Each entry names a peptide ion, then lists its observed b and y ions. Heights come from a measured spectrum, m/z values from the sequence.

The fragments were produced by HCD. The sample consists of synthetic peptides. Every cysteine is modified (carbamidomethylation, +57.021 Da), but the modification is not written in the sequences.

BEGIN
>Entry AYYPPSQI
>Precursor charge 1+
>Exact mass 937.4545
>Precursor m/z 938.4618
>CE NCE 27
> 235.108; 18 = b2
> 398.171; 19 = b3
> 444.245; 36 = y4
> 541.298; 999 = y5
> 704.361; 89 = y6
> 807.367; 34 = b7
END

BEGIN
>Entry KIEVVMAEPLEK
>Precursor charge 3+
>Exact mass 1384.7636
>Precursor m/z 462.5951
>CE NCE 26
> 147.113; 412 = y1
> 243.650; 162 = y4^2
> 276.155; 77 = y2
> 409.210; 148 = y7^2
> 470.297; 406 = b4
> 486.292; 999 = y4
> 569.366; 578 = b5
> 615.335; 191 = y5
> 686.372; 489 = y6
> 700.406; 298 = b6
> 771.443; 209 = b7
> 817.412; 251 = y7
> 900.486; 56 = b8
END

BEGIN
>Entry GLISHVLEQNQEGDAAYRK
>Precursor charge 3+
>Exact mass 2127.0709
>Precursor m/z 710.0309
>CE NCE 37
> 147.113; 268 = y1
> 171.113; 235 = b2
> 466.277; 181 = y3
> 508.288; 181 = b5
> 537.314; 240 = y4
> 607.356; 518 = b6
> 608.352; 778 = y5
> 720.440; 312 = b7
> 723.378; 168 = y6
> 780.400; 999 = y7
> 849.483; 299 = b8
> 909.442; 500 = y8
> 977.541; 149 = b9
> 1037.501; 117 = y9
> 1151.544; 120 = y10
END

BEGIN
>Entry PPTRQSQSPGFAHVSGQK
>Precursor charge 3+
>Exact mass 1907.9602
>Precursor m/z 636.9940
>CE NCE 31
> 147.113; 277 = y1
> 334.180; 108 = b6^2
> 398.209; 251 = b7^2
> 419.225; 258 = y4
> 441.725; 390 = b8^2
> 514.270; 324 = y10^2
> 518.293; 89 = y5
> 557.786; 124 = y11^2
> 627.815; 401 = b12^2
> 655.352; 180 = y6
> 696.344; 237 = b13^2
> 726.389; 131 = y7
> 745.879; 200 = b14^2
> 817.905; 122 = b16^2
> 882.443; 482 = b8
> 906.461; 999 = y17^2
> 930.479; 227 = y9
> 1027.532; 342 = y10
END

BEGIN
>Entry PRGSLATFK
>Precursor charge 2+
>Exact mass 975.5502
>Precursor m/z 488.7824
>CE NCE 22
> 147.113; 675 = y1
> 254.161; 149 = b2
> 294.181; 432 = y2
> 342.195; 87 = b7^2
> 395.229; 174 = y3
> 440.256; 59 = y8^2
> 466.266; 93 = y4
> 582.336; 277 = b6
> 683.383; 673 = b7
> 723.404; 187 = y7
> 830.452; 999 = b8
END

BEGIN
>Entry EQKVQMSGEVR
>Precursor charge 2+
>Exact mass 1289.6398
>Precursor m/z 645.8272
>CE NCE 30
> 175.119; 121 = y1
> 258.108; 136 = b2
> 274.187; 210 = y2
> 386.203; 40 = b3
> 460.251; 63 = y4
> 485.272; 167 = b4
> 517.277; 434 = y9^2
> 547.283; 294 = y5
> 581.306; 89 = y10^2
> 678.324; 471 = y6
> 806.383; 999 = y7
> 905.451; 779 = y8
> 1033.546; 280 = y9
END

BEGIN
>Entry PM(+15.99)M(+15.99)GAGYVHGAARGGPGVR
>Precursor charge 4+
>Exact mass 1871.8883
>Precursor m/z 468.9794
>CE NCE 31
> 175.119; 105 = y1
> 214.634; 19 = y4^2
> 245.095; 114 = b2
> 345.525; 572 = y11^3
> 378.548; 116 = y12^3
> 385.225; 15 = y8^2
> 392.131; 30 = b3
> 420.744; 61 = y9^2
> 428.262; 20 = y4
> 432.902; 36 = y13^3
> 449.254; 999 = y10^2
> 451.909; 92 = y14^3
> 475.588; 58 = y15^3
> 488.704; 34 = b9^2
> 494.596; 149 = y16^3
> 517.784; 878 = y11^2
> 520.189; 24 = b5
> 542.305; 51 = y6
> 543.607; 149 = y17^3
> 567.318; 219 = y12^2
> 577.211; 87 = b6
> 592.619; 71 = y18^3
> 648.850; 52 = y13^2
> 677.360; 169 = y14^2
> 712.879; 71 = y15^2
> 740.274; 110 = b7
> 741.390; 147 = y16^2
> 839.343; 57 = b8
END

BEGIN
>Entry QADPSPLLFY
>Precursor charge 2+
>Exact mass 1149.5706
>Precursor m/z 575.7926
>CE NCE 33
> 182.081; 999 = y1
> 315.130; 176 = b3
> 329.150; 861 = y2
> 499.215; 187 = b5
> 709.352; 710 = b7
> 822.436; 645 = b8
END

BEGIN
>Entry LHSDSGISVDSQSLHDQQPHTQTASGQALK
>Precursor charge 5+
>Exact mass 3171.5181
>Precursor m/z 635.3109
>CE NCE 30
> 147.113; 131 = y1
> 251.150; 192 = b2
> 260.197; 58 = y2
> 299.135; 20 = b6^2
> 331.234; 32 = y3
> 338.182; 59 = b3
> 355.677; 20 = b7^2
> 399.193; 87 = b8^2
> 453.209; 56 = b4
> 516.314; 32 = y5
> 540.241; 36 = b5
> 560.260; 22 = b16^3
> 571.302; 33 = y11^2
> 582.955; 43 = y16^3
> 597.263; 773 = b6
> 603.346; 68 = y6
> 619.828; 103 = y12^2
> 649.661; 92 = y18^3
> 674.383; 18 = y7
> 692.347; 106 = y19^3
> 710.347; 345 = b7
> 721.358; 260 = y20^3
> 747.887; 55 = y14^2
> 759.700; 999 = y21^3
> 775.431; 46 = y8
> 792.723; 196 = y22^3
> 797.379; 163 = b8
> 805.400; 101 = y15^2
> 821.733; 399 = y23^3
> 873.930; 169 = y16^2
> 903.489; 70 = y9
> 930.472; 48 = y17^2
> 973.988; 77 = y18^2
> 1004.537; 75 = y10
> 1011.474; 22 = b10
> 1238.649; 28 = y12
END

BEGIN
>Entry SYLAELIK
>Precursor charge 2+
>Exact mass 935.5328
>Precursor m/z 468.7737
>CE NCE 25
> 147.113; 34 = y1
> 251.103; 366 = b2
> 260.197; 34 = y2
> 343.726; 34 = y6^2
> 364.187; 47 = b3
> 373.281; 29 = y3
> 425.258; 31 = y7^2
> 435.224; 6 = b4
> 502.324; 51 = y4
> 564.266; 6 = b5
> 573.361; 374 = y5
> 677.350; 8 = b6
> 686.445; 999 = y6
> 790.435; 1 = b7
> 849.508; 26 = y7
END

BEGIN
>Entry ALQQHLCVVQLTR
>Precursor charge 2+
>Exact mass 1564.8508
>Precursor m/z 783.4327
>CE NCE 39
> 175.119; 633 = y1
> 185.128; 251 = b2
> 276.167; 143 = y2
> 313.187; 192 = b3
> 389.251; 146 = y3
> 441.246; 27 = b4
> 517.309; 194 = y4
> 563.313; 113 = y9^2
> 578.305; 104 = b5
> 616.378; 268 = y5
> 691.389; 81 = b6
> 715.446; 221 = y6
> 851.419; 26 = b7
> 875.477; 999 = y7
> 988.561; 906 = y8
> 1125.620; 548 = y9
> 1253.678; 194 = y10
> 1381.737; 40 = y11
END

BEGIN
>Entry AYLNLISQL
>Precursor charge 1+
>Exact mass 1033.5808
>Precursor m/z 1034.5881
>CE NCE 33
> 132.102; 4 = y1
> 235.108; 648 = b2
> 260.160; 74 = y2
> 347.193; 112 = y3
> 348.192; 566 = b3
> 460.277; 28 = y4
> 462.235; 943 = b4
> 573.361; 15 = y5
> 575.319; 999 = b5
> 688.403; 92 = b6
> 775.435; 22 = b7
> 903.493; 7 = b8
END

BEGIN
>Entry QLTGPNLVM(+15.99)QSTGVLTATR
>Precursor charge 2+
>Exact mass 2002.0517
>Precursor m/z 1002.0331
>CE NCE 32
> 175.119; 326 = y1
> 242.150; 207 = b2
> 276.167; 117 = y2
> 343.198; 127 = b3
> 347.204; 238 = y3
> 400.219; 71 = b4
> 448.251; 357 = y4
> 561.336; 476 = y5
> 660.404; 81 = y6
> 717.425; 334 = y7
> 724.399; 48 = b7
> 802.427; 306 = y15^2
> 818.473; 313 = y8
> 830.938; 146 = y16^2
> 881.462; 61 = y17^2
> 905.505; 641 = y9
> 1033.564; 675 = y10
> 1180.599; 999 = y11
> 1279.667; 608 = y12
> 1392.752; 260 = y13
> 1506.794; 72 = y14
> 1603.847; 130 = y15
> 1660.869; 143 = y16
> 1761.916; 105 = y17
> 1875.000; 48 = y18
END